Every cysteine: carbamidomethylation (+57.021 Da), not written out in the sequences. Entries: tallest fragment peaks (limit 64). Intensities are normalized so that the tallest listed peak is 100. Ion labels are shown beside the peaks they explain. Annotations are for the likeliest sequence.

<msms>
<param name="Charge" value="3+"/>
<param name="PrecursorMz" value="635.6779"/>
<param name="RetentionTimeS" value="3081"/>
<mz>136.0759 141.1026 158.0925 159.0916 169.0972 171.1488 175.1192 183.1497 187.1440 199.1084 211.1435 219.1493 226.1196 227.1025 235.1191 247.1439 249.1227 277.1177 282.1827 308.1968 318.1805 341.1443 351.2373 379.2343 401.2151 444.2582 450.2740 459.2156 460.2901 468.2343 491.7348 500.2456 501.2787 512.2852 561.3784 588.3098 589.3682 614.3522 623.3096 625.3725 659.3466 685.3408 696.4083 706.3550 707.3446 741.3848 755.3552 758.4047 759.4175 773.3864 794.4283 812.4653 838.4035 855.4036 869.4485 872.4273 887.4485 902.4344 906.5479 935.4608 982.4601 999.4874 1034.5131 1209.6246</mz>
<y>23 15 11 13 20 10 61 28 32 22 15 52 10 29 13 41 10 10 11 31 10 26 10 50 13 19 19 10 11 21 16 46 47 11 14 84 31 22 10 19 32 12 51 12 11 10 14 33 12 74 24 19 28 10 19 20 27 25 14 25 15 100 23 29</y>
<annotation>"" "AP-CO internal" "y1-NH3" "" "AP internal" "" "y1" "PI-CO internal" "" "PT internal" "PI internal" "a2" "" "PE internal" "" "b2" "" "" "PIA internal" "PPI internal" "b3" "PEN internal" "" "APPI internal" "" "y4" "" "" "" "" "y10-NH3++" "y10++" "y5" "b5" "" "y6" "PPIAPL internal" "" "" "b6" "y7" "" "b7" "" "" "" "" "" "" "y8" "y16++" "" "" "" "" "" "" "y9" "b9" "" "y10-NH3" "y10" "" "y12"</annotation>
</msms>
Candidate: FVAPPIAPLPENASGPTAR
How sure: confident
Alternatives: -
PTMs: none
Monoisotopic mass: 1904.0156 Da
Error: -2.0 ppm
Matched intensity: 67%
Cleavages seen: 13 of 18
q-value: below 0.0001
Residues whose order the peaks leave open: F1-V2, P8-L9, P16-A18

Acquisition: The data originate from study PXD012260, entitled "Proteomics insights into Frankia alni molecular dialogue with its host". Species of origin: Frankia alni ACN14a. Recorded for this sample: strain: ACN14a. For digestion, trypsin was used. Recorded on Q Exactive.